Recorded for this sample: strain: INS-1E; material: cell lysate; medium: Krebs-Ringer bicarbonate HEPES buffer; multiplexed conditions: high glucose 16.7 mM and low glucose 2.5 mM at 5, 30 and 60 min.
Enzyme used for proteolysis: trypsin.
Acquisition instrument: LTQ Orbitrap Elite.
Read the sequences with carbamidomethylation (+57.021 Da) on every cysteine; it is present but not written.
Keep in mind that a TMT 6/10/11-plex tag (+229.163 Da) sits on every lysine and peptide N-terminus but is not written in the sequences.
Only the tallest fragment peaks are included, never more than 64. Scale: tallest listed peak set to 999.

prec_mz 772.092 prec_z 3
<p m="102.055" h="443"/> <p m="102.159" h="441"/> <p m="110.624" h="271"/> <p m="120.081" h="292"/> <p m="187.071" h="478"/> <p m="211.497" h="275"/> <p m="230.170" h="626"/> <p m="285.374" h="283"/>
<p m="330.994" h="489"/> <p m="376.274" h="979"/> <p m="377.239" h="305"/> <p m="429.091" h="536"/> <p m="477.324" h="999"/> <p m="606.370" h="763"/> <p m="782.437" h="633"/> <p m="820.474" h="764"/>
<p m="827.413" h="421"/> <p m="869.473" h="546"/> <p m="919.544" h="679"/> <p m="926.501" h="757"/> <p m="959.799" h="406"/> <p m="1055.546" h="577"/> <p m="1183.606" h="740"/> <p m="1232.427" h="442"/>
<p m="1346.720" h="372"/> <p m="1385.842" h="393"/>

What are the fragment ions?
{"y2": 477.324, "y1": 376.274, "y5": 820.474, "y3": 606.370, "b6": 926.501, "b8": 1183.606, "y6": 919.544, "b4": 782.437, "b7": 1055.546, "b5": 869.473, "imm. E": 102.055, "b1": 377.239, "imm. F": 120.081}

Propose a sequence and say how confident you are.
FYLESGEQVLVDVETK
Reliability: 0.99

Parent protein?
Small ribosomal subunit protein mS25 (Mrps25, Q4QR80), residues 78 to 93.

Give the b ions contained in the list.
b1, b4, b5, b6, b7 and b8.

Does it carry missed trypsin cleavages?
Count: 0.